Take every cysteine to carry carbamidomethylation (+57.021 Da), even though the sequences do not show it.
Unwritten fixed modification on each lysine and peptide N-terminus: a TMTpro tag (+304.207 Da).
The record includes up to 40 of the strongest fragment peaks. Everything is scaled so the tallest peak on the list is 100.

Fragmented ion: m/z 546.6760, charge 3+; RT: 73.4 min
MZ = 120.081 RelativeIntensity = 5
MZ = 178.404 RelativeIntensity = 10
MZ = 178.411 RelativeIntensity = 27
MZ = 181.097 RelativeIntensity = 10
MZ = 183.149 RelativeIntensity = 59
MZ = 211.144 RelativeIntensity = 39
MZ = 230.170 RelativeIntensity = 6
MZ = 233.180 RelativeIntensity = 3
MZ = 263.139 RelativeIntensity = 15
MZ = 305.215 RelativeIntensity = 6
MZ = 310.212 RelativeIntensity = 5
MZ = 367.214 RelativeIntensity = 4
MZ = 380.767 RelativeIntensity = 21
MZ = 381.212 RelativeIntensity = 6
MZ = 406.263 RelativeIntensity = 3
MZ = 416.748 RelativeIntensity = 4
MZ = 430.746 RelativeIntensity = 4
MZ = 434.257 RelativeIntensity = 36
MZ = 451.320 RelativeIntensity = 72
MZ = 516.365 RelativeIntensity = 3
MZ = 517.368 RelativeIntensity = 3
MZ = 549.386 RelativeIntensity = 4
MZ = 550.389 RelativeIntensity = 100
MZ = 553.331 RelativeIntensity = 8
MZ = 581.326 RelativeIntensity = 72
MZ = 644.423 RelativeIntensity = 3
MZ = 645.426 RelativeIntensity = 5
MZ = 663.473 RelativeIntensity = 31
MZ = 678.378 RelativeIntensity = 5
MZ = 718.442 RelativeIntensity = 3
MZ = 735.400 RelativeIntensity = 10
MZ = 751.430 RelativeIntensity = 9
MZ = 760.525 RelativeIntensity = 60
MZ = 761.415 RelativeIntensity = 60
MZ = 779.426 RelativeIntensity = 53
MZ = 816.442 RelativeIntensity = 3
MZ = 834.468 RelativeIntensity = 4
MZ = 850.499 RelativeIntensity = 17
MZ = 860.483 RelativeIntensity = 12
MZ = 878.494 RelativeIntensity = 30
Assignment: EFPTVPLVK [99%]
Elemental formula: C66[13C]14H130N12[15N]4O19; Calculated monoisotopic mass: 1637.0049 Da; Bond coverage: 8 of 8; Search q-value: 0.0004; Source protein: UTP--glucose-1-phosphate uridylyltransferase (UGP2, Q16851); Location: 423-431; Residues whose order the peaks leave open: none
Annotation: y1 451.320, y2 550.389, y3 663.473, y4 760.525, y4++ 380.767, b1 434.257, b2 581.326, b3 678.378, b4 779.426, b5 878.494, b4-H2O 761.415, b5-H2O 860.483, a1 406.263, a2 553.331, a4 751.430, a5 850.499, int. PL-CO 183.149, int. PL 211.144, int. VPL 310.212, immonium F 120.081, tag ion 305.215

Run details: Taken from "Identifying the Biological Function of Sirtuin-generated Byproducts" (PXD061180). The sample analysed here came from Homo sapiens. Protease used: trypsin. Spectra were acquired by HCD fragmentation; the instrument was Orbitrap Fusion Lumos.